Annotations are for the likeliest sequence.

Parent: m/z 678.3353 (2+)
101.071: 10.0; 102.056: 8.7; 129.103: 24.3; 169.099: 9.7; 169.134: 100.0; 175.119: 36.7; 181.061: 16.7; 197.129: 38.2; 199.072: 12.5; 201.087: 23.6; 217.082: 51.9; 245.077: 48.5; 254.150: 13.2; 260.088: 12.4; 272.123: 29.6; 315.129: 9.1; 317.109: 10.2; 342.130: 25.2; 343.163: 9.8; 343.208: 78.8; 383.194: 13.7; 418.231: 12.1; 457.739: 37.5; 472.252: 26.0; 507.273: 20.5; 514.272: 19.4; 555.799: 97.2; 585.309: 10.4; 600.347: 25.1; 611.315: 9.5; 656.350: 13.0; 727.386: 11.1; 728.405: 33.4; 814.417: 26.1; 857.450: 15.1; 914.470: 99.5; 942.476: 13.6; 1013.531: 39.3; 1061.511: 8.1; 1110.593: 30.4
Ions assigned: y_11+ = 1013.531, y_1+ = 175.119, b_3+ = 272.123, y_9+ = 814.417, b_2+ = 201.087, y_5+ = 514.272, y_10+ = 942.476, y_7+ = 656.350, y_8+ = 727.386, y_6+ = 585.309, imm Q = 101.071, b_4+ = 343.163, imm E = 102.056
Putative peptide: AEAAAQSAAAGPQGR
Estimated probability: 0.99
Chemical formula: C54H90N20O21
Precursor error: -2.1 ppm
Bonds covered: 10 of 14
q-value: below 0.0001
From protein: Carbohydrate kinase FGGY N-terminal domain-containing protein (A0ABI7ZVS4)
Protein positions: 44-58
Observed mass: 1354.656 Da
Order taken from the database: A1-E2, G11-G14
Looks chimeric with: DEPVGEQKEPAR [z=2] - b_2+ = 245.077, b_3+ = 342.130, y_3+ = 343.208, y_4+ = 472.252, y_5+ = 600.347, y_6+ = 728.405, y_7+ = 857.450, y_8+ = 914.470, y_10+ = 1110.593

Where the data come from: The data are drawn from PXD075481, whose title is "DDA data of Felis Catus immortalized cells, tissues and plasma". This one is from Felis catus. Protein digestion was performed with trypsin. The measurements used Q Exactive HF as the mass spectrometer and HCD for fragmentation.